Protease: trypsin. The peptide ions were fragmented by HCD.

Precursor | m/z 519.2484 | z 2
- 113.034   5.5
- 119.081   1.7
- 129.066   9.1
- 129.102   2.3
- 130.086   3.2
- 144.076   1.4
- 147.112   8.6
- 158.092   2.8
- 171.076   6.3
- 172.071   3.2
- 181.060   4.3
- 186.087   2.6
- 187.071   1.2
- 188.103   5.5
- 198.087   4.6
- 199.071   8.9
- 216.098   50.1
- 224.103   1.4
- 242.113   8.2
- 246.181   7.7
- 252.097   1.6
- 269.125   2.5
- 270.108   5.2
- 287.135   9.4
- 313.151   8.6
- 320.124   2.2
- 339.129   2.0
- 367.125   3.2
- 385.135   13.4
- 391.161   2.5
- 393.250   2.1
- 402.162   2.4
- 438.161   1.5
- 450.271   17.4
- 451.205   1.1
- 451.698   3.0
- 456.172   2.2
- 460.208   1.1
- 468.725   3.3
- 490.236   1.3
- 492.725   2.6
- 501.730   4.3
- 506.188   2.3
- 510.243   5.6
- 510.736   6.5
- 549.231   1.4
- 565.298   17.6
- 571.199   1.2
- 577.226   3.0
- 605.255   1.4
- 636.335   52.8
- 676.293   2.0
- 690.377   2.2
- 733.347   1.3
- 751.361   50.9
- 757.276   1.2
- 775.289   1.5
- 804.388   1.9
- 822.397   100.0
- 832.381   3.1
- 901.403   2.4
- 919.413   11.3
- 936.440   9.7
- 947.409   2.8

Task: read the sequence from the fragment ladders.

Given a precursor m/z of 519.2484 and a charge of 2+, the neutral mass equals 1036.482 Da.

y series, read from the C-terminus, beginning at water plus a proton (19.018):
y1 147.112: +128.094 = K
y2 246.181: +99.069 = V
y3 393.250: +147.069 = F
y4 450.271: +57.021 = G
y5 565.298: +115.027 = D
y6 636.335: +71.037 = A
y7 751.361: +115.026 = D
y8 822.397: +71.036 = A
y9 936.440: +114.043 = N
From the last y ion to the whole peptide (MH+): 101.05 = T

The b ions, taken from the N-terminus, build up from a proton (1.007):
b2 216.098: +215.091 = a gap consistent with N + T, or Q + S
b3 287.135: +71.037 = A
b4 402.162: +115.027 = D

Answer: the peptide is TNADADGFVK, with calculated mass 1036.483 Da.

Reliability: near certain, 99%
Identified fragments:
147.112 → y1
246.181 → y2
393.250 → y3
450.271 → y4
565.298 → y5
636.335 → y6
751.361 → y7
822.397 → y8
936.440 → y9
468.725 → y9^2
216.098 → b2
287.135 → b3
402.162 → b4
129.102 → y1-H2O
130.086 → y1-NH3
733.347 → y7-H2O
804.388 → y8-H2O
919.413 → y9-NH3
460.208 → y9-NH3^2
198.087 → b2-H2O
199.071 → b2-NH3
269.125 → b3-H2O
270.108 → b3-NH3
385.135 → b4-NH3
456.172 → b5-NH3
571.199 → b6-NH3
775.289 → b8-NH3
188.103 → a2
510.243 → precursor-H2O^2
510.736 → precursor-NH3^2
158.092 → internal-NA-CO
186.087 → internal-NA
187.071 → internal-AD
320.124 → internal-DGF
391.161 → internal-ADGF